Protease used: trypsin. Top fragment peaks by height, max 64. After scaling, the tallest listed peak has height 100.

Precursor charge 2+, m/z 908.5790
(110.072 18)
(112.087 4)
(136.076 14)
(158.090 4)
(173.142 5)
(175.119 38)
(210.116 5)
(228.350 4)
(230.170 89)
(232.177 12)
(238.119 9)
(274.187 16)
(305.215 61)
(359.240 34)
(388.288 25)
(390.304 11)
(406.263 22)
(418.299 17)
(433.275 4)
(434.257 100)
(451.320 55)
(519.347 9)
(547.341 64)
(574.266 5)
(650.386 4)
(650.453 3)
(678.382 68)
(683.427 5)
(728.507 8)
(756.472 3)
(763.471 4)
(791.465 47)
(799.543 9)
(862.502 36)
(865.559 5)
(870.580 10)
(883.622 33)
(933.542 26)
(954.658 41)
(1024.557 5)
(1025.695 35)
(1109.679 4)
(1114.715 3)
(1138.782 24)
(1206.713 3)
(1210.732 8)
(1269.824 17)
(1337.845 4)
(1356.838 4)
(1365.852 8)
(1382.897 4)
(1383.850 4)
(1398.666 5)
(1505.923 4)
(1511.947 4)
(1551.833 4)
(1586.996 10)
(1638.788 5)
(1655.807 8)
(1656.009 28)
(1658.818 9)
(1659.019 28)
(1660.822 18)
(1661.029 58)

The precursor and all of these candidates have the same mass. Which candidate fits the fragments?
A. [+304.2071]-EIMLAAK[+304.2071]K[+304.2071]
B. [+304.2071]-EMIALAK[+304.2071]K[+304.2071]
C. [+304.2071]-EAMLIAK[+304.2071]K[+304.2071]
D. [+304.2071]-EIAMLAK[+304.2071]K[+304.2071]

(A)
Matched b and y ions per candidate: 15 for A, 11 for B, 9 for C and 11 for D.

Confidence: high
Peaks accounted for:
mz,ion
451.320,y1 +K[+304.2071]
883.622,y2 +K[+304.2071]
954.658,y3 +A
1025.695,y4 +A
1138.782,y5 +L
1269.824,y6 +M
1382.897,y7 +I
434.257,b1 +[+304.2071]-E
547.341,b2 +I
678.382,b3 +M
791.465,b4 +L
862.502,b5 +A
933.542,b6 +A
1365.852,b7 +K[+304.2071]
683.427,b7++
406.263,a1
519.347,a2
650.386,a3
763.471,a4
1337.845,a7
305.215,whole tag